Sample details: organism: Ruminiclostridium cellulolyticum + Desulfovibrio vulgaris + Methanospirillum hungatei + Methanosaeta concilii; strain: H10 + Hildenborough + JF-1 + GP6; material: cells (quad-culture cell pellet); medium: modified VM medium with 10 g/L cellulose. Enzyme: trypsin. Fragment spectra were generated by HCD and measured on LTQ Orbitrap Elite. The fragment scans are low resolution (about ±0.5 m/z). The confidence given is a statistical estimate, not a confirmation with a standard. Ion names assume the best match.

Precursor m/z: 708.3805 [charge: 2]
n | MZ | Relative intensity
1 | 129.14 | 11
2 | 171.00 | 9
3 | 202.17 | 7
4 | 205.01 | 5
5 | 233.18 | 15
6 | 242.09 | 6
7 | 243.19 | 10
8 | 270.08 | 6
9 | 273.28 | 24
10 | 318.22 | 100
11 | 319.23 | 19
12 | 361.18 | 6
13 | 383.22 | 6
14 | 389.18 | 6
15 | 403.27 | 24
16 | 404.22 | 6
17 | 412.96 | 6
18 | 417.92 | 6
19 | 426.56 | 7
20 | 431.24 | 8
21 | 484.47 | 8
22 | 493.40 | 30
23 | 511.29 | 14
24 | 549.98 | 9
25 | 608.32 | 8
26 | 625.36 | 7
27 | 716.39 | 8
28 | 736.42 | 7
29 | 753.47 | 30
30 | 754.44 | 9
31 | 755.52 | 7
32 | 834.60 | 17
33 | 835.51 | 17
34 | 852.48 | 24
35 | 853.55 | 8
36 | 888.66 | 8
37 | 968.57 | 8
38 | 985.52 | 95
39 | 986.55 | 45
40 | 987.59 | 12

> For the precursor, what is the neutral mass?
Using (m/z − 1.00728) × 2, the mass is 1414.746 Da.

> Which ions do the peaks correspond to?
233.18 is y2 +VD; 361.18 is y3 +K; 716.39 is y6 +LQN; 888.66 is y8 +GD; 985.52 is y9 +P; 493.40 is y9++; 549.98 is y10++ +L; 171.00 is b2 +LG; 318.22 is b3 +F; 431.24 is b4 +L; 968.57 is y9-NH3; 484.47 is y9-H2O++; 511.29 is b5-NH3; 403.27 is a4; 986.55 is y9 iso1

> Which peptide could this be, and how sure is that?
LGFLPGDLQNKVD
How sure: confident
Runners-up: none in contention

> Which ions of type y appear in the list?
y2, y3, y6, y8, y9 and y10.

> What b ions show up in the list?
b2, b3 and b4.

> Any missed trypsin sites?
Yes, 1: after K11.